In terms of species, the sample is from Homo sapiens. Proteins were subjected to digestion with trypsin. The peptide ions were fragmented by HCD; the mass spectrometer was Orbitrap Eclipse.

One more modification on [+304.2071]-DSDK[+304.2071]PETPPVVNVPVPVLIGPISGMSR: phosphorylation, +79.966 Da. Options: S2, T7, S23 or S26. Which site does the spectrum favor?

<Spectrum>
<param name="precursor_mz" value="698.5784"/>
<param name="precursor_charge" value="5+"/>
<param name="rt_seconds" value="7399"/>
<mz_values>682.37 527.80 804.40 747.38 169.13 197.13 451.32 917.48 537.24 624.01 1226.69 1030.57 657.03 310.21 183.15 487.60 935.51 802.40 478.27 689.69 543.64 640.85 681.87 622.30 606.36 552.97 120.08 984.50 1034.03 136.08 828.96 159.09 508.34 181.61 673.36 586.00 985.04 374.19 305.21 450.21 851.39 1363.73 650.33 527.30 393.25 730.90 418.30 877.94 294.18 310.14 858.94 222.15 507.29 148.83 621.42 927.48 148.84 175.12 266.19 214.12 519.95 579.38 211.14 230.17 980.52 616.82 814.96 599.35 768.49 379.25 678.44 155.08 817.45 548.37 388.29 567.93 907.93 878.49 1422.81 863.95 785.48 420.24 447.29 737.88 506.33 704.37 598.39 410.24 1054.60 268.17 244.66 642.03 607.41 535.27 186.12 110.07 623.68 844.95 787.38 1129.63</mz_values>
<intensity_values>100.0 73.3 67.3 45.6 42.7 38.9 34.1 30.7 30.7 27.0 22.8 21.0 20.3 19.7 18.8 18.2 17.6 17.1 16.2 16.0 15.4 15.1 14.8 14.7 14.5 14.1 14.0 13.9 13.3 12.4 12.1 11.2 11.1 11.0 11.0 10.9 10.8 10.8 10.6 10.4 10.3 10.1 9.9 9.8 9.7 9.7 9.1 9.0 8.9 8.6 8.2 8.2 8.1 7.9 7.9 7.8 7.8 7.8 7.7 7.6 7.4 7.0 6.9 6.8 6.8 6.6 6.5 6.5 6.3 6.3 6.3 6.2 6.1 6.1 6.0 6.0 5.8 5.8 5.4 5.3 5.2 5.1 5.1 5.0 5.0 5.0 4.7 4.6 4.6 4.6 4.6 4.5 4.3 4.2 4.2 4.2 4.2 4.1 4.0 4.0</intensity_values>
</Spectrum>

T7 is the modified position, so the peptide reads [+304.2071]-DSDK[+304.2071]PET[+79.9663]PPVVNVPVPVLIGPISGMSR. Judged by b4^2 at 527.80, b3 at 622.30 and b6^2 at 640.85, the fit is to T7 and not to S2. A modification at T7 accounts for y7 at 747.38, y8 at 804.40 and y9 at 917.48, whereas one at S23 does not. A modification at T7 accounts for y7 at 747.38, y8 at 804.40 and y9 at 917.48, whereas one at S26 does not.

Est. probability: 0.99
Peaks accounted for:
m/z 175.12: y1
m/z 450.21: y4
m/z 537.24: y5
m/z 650.33: y6
m/z 747.38: y7
m/z 374.19: y7^2
m/z 804.40: y8
m/z 917.48: y9
m/z 1030.57: y10
m/z 1129.63: y11
m/z 1226.69: y12
m/z 1422.81: y14
m/z 420.24: b1
m/z 622.30: b3
m/z 1054.60: b4
m/z 527.80: b4^2
m/z 640.85: b6^2
m/z 877.94: b10^2
m/z 927.48: b11^2
m/z 984.50: b12^2
m/z 1034.03: b13^2
m/z 787.38: y8-NH3
m/z 1363.73: b7-H3PO4
m/z 682.37: b7-H3PO4^2
m/z 730.90: b8-H3PO4^2
m/z 828.96: b10-H3PO4^2
m/z 878.49: b11-H3PO4^2
m/z 935.51: b12-H3PO4^2
m/z 985.04: b13-H3PO4^2
m/z 155.08: internal-GP
m/z 169.13: internal-PV-CO
m/z 183.15: internal-PI-CO
m/z 186.12: internal-VN-CO
m/z 197.13: internal-PV
m/z 211.14: internal-PI
m/z 214.12: internal-VN
m/z 268.17: internal-IGP
m/z 294.18: internal-PPV
m/z 310.21: internal-PVL
m/z 393.25: internal-PPVV
m/z 410.24: internal-PVVN
m/z 506.33: internal-PVPVL
m/z 507.29: internal-PPVVN
m/z 606.36: internal-PPVVNV
m/z 305.21: cleaved tag